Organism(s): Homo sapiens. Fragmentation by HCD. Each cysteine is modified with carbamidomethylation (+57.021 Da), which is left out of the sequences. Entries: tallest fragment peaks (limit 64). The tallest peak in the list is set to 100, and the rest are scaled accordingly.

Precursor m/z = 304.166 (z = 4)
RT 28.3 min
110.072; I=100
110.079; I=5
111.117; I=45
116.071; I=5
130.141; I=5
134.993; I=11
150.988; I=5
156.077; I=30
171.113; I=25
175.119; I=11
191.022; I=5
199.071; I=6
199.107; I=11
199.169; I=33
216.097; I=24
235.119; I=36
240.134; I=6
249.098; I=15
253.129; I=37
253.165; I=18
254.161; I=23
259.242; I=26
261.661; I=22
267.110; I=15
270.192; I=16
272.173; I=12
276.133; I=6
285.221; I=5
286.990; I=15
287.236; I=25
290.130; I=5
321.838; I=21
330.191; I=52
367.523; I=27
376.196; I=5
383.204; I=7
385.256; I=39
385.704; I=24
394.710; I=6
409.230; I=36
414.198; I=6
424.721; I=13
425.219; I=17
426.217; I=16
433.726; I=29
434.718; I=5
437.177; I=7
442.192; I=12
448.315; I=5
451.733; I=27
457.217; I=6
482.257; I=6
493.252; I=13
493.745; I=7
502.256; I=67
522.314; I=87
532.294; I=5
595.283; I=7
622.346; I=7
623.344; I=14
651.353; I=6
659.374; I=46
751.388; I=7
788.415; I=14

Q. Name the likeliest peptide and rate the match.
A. IPTNEHLRPH
Confidence: 0.99

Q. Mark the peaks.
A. [(110.072, "immonium H"), (522.314, "y4"), (502.256, "y8++"), (330.191, "y5++"), (659.374, "y5"), (253.129, "y2"), (409.230, "y3"), (235.119, "y2-H2O"), (156.077, "y1"), (367.523, "y9+++"), (451.733, "y7++"), (171.113, "internal-PT-CO"), (385.704, "y6-H2O++"), (216.097, "internal-TN"), (254.161, "internal-RP"), (261.661, "y4++"), (270.192, "internal-LR"), (267.110, "internal-EH"), (249.098, "internal-EH-H2O"), (788.415, "y6"), (493.252, "y8-H2O++"), (442.192, "internal-PTNE"), (199.107, "internal-PT"), (493.745, "y8-NH3++"), (394.710, "y6++")]

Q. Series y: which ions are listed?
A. y1, y2, y3, y4, y5, y6, y7, y8 and y9.

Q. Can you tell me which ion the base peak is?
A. The peak at m/z 110.072 is assigned to immonium H, which represents the immonium ion of histidine.

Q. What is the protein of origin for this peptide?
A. Transformation/transcription domain-associated protein (TRRAP, Q9Y4A5), residues 100 to 109.